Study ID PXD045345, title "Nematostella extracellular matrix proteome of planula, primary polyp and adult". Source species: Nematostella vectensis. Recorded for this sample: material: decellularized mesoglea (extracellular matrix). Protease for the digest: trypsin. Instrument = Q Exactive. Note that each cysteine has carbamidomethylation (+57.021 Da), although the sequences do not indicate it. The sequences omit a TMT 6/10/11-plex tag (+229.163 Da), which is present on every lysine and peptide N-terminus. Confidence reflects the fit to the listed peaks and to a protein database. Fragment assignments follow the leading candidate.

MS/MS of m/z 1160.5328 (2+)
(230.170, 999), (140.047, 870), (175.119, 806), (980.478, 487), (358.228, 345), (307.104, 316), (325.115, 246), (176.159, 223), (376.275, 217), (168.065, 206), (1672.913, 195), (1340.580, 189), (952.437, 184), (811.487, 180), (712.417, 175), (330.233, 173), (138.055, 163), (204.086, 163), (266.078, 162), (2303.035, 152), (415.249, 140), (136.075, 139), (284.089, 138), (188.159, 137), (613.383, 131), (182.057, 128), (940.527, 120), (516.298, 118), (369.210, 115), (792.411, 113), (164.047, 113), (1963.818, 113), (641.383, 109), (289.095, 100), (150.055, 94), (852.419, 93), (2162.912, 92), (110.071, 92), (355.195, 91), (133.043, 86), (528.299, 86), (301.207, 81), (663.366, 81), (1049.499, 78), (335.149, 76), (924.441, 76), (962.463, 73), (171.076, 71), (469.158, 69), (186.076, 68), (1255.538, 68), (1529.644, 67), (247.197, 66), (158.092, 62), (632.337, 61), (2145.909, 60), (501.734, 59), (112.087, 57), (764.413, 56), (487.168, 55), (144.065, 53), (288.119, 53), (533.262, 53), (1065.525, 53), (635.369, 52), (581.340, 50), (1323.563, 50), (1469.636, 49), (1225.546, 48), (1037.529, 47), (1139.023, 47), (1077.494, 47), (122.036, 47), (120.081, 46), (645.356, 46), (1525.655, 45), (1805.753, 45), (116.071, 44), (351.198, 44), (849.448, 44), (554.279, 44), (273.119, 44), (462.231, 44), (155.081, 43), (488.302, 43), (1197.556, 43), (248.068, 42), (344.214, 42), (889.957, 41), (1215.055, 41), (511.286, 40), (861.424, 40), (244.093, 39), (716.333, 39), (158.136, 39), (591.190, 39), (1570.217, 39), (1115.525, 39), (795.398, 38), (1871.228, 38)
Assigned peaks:
175.119 y1
462.231 y4
632.337 y6
795.398 y7
852.419 y8
980.478 y9
1255.538 y11
358.228 b1
415.249 b2
516.298 b3
663.366 b4
792.411 b5
952.437 b6
1065.525 b7
1225.546 b8
1340.580 b9
1525.655 b11
158.092 y1-17
273.119 y2-17
962.463 y9-18
1077.494 y10-18
645.356 b4-18
1323.563 b9-17
330.233 a1
488.302 a3
635.369 a4
764.413 a5
924.441 a6
1037.529 a7
1197.556 a8
288.119 int(TAD)
112.087 imm(R-17)
120.081 imm(F)
133.043 imm(C(cam))
136.075 imm(Y)
230.170 whole tag
Best candidate: QGTFECICN[Deamidated]QGYGLTADR
Conf.: 0.99
Chemical formula: C94[13C]4H151N26[15N]O34S2
Calculated mass: 2319.0463 Da
Error: +2.1 ppm
Share of listed intensity explained: 43%
Stretches of unproven order: G13-L14, T15-D17